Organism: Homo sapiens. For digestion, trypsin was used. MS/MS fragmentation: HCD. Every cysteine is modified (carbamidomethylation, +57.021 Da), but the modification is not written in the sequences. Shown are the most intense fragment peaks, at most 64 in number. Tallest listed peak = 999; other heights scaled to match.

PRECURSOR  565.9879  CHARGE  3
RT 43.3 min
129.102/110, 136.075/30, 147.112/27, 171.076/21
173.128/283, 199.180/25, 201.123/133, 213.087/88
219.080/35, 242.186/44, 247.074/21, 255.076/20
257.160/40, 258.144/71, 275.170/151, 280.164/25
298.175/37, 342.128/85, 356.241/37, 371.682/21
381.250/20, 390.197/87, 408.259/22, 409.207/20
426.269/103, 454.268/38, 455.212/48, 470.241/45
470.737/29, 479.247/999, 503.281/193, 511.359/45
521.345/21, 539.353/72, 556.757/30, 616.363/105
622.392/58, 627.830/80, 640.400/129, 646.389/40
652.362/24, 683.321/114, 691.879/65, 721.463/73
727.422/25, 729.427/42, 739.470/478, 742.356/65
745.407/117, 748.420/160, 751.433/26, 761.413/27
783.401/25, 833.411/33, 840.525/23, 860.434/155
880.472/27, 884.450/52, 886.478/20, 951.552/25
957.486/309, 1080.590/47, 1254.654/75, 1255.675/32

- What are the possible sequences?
  SIIKPTVPDEIIDQK [99%]

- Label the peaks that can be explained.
  147.11 is y1, 275.17 is y2, 390.20 is y3, 503.28 is y4, 616.36 is y5, 745.41 is y6, 860.43 is y7, 957.49 is y8, 479.25 is y8²⁺, 1254.65 is y11, 627.83 is y11²⁺, 691.88 is y12²⁺, 748.42 is y13²⁺, 201.12 is b2, 539.35 is b5, 640.40 is b6, 739.47 is b7, 951.55 is b9, 1080.59 is b10, 129.10 is y1-H2O, 257.16 is y2-H2O, 258.14 is y2-NH3, 470.24 is y8-H2O²⁺, 470.74 is y8-NH3²⁺, 521.35 is b5-H2O, 622.39 is b6-H2O, 721.46 is b7-H2O, 173.13 is a2, 511.36 is a5, 213.09 is int. PD, 242.19 is int. IK, 280.16 is int. PTV-H2O, 298.18 is int. PTV, 342.13 is int. PDE, 426.27 is int. KPTV, 455.21 is int. PDEI, 683.32 is int. PDEIID

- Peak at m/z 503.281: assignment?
  What appears at m/z 503.281 is y4, namely the last 4 residues (IDQK), charge 1+.